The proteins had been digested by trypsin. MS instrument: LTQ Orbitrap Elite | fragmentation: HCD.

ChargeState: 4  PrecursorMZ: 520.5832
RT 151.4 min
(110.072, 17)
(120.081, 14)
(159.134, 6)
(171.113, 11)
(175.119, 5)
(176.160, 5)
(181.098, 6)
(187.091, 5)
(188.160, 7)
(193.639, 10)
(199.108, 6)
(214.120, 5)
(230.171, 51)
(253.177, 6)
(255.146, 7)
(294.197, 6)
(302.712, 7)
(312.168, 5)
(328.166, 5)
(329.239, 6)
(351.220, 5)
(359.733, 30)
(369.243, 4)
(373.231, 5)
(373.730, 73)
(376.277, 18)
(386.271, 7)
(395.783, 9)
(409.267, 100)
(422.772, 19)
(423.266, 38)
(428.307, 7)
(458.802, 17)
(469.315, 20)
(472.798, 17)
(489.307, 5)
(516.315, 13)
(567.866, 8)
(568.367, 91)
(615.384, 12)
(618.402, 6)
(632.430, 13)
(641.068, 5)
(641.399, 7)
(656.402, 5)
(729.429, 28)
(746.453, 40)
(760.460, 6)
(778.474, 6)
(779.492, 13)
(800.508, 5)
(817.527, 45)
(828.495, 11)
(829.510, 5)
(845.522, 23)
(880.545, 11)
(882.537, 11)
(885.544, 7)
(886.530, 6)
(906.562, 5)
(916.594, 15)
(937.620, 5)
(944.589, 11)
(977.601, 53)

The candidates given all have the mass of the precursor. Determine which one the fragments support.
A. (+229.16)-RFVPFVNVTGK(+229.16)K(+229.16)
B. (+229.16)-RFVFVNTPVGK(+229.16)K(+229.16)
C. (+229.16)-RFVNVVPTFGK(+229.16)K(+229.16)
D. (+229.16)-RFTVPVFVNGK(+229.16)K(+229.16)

C ((+229.16)-RFVNVVPTFGK(+229.16)K(+229.16)). How many b and y ions match? 4 for A, 4 for B, 13 for C and 4 for D.

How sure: 99%
Fragment assignments: immonium F = 120.081, internal PT-CO = 171.113, internal PT-H2O = 181.098, b1(2+) = 193.639, internal PT = 199.108, internal VN = 214.120, whole tag = 230.171, b4(2+) = 373.730, y1 = 376.277, b1 = 386.271, y3(2+) = 395.783, b5(2+) = 423.266, y4(2+) = 469.315, b6(2+) = 472.798, y6(2+) = 568.367, b3-NH3 = 615.384, b4-NH3 = 729.429, b4 = 746.453, internal PTFGK(+229.16) = 760.460, a5 = 817.527, b5-NH3 = 828.495, b5 = 845.522, a6 = 916.594, y4 = 937.620, b6 = 944.589